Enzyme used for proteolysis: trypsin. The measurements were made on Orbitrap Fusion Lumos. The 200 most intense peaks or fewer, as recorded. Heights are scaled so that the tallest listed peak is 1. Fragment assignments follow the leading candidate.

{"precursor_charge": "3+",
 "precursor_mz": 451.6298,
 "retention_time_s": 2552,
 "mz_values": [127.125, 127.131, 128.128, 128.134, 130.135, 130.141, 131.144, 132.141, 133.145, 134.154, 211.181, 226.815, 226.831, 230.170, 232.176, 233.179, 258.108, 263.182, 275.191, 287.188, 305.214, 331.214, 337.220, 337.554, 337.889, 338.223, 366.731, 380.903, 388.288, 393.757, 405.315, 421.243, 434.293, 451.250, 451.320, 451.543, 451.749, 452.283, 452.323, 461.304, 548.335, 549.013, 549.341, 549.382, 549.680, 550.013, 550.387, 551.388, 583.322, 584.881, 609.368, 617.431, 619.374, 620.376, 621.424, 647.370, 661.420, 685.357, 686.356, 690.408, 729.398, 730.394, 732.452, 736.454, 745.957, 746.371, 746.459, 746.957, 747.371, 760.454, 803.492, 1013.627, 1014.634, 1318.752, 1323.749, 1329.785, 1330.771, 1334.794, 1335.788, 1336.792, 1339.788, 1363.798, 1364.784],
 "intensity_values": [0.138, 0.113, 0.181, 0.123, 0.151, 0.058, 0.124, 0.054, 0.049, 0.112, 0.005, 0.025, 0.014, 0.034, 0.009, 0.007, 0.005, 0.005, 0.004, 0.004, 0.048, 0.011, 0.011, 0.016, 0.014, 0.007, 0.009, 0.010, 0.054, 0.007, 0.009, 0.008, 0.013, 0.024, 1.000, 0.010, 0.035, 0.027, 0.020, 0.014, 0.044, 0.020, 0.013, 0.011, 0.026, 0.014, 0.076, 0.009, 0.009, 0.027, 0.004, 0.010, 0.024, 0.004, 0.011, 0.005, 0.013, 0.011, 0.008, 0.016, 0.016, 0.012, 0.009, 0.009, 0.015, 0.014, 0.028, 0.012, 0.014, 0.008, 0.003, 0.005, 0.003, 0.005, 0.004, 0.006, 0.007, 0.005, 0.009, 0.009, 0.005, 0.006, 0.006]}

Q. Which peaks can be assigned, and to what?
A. 550.387 y2, 621.424 y3, 736.454 y4, 584.881 y5^2, 617.431 b3, 732.452 b4, 366.731 b4^2, 803.492 b5, 434.293 y1-17, 619.374 internal-K(+304.21)DA, 661.420 internal-LK(+304.21)D, 305.214 whole tag, 127.125 tag reporter, 127.131 tag reporter, 128.128 tag reporter, 128.134 tag reporter, 130.135 tag reporter, 130.141 tag reporter, 131.144 tag reporter, 132.141 tag reporter, 133.145 tag reporter, 134.154 tag reporter, 551.388 y2 M+1, 620.376 internal-K(+304.21)DA M+1

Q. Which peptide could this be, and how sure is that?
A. ALK(+304.21)DAVK(+304.21) (0.95)

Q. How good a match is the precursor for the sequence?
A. Compared with the calculated m/z (451.6301), the error amounts to -0.6 ppm.

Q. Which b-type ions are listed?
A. b3, b4 and b5.

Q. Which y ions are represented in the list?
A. y2, y3, y4 and y5.

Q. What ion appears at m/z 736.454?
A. Peak m/z 736.454 -> y4: the last 4 residues (DAVK), charge 1+.